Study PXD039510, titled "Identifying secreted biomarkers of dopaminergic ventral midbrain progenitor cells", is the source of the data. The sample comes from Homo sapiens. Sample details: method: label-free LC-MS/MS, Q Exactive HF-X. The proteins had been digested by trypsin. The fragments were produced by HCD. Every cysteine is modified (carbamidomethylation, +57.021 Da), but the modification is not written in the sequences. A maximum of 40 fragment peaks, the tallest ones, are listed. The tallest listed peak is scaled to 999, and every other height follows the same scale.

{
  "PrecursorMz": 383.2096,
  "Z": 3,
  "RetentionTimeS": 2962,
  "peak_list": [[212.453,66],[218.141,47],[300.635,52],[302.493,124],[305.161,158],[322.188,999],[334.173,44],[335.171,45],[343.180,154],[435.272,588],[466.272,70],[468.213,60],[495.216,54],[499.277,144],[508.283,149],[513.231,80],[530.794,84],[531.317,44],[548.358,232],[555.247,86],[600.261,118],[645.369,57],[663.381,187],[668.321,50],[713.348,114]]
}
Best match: NQEDIILFR, fairly confident
Formula: C51H82N14O16
Precursor mass error: +3.2 ppm
Explained intensity: 63%
Backbone bonds with an ion: 3 of 8
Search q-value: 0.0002
Source protein: Regulator of nonsense transcripts 3B (UPF3B, Q9BZI7)
Order not fixed by the main ion series: N1-I5, F8-R9
Matched peaks:
322.19 y2
435.27 y3
548.36 y4
305.16 y2-NH3
508.28 y8-H2O++
600.26 b5
713.35 b6
218.14 y3++